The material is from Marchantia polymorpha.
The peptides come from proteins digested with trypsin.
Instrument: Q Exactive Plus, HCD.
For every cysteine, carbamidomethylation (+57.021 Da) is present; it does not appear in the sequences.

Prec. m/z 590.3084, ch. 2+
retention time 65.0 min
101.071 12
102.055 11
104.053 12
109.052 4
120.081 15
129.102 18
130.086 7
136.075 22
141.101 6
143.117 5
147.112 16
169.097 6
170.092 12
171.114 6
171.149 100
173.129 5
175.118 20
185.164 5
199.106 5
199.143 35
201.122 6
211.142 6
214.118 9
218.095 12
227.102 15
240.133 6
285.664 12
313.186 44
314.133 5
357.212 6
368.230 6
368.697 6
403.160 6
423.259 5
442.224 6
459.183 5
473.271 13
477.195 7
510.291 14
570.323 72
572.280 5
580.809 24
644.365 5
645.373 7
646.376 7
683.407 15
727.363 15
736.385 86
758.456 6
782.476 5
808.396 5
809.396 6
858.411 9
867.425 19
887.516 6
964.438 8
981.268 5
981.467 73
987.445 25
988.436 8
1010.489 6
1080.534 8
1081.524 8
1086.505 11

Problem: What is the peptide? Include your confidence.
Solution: {"VVNMPESYLK": "confident, 99%"}

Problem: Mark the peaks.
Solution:
  171.149 a2
  736.385 y6
  981.467 y8
  313.186 b3
  199.143 b2
  136.075 Imm-Y
  867.425 y7
  129.102 y1-H2O
  147.112 y1
  227.102 internal PE
  510.291 y4
  104.053 Imm-M
  102.055 Imm-E
  214.118 internal VN
  964.438 y8-NH3
  1080.534 y9
  130.086 y1-NH3
  477.195 internal PESY
  368.697 y6++
  199.106 internal PE-CO
  314.133 internal PES
  423.259 y3
Probable second peptide in the scan: KIDPESGMEVLPPTGAK, charge 3, m/z 590.31; its peaks: b3 357.212, y5 473.271, y6 570.323, y7 683.407, b7 727.363, y8 782.476, b9 987.445, b10 1086.505